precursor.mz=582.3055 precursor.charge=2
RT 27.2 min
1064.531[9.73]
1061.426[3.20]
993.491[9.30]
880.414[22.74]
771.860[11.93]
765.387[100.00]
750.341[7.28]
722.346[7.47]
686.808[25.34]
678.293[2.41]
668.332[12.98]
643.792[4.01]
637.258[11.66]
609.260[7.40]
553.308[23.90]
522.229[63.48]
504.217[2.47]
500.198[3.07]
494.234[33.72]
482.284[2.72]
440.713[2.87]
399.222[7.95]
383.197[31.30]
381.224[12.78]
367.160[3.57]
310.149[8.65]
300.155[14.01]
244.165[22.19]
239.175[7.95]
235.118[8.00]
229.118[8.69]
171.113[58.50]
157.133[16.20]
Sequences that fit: {"VALDPDTAHPK": 0.99}
Share of listed intensity explained: 73%
Bond coverage: 8 of 10
Protein: Leucine-rich repeat-containing protein DDB_G0290503 isoform X1 (LOC106569441, A0ABM3CUI0)
Residues: 2141-2151
Organism: Salmo salar
Observed mass: 1162.596 Da
Order not fixed by the main ion series: T7-A8, P10-K11
What each peak is:
171.113	b2
229.118	int. LD
235.118	int. HP
244.165	y2
300.155	int. ALD
310.149	int. TAH
381.224	y3
383.197	y7^2
399.222	b4
440.713	y8^2
522.229	int. PDTAH
553.308	y5
668.332	y6
765.387	y7
880.414	y8
993.491	y9
1064.531	y10

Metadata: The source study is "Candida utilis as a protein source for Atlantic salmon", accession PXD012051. Taxonomy: Salmo salar. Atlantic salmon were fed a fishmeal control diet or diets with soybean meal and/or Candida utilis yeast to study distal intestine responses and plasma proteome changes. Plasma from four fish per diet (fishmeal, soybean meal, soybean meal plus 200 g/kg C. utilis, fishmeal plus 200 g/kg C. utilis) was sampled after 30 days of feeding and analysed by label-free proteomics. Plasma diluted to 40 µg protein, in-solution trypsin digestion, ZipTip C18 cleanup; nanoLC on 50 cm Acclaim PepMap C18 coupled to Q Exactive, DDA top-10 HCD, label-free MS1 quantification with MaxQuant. Conditions of this sample: material: blood plasma. The peptides result from digestion with trypsin. Instrument = Q Exactive.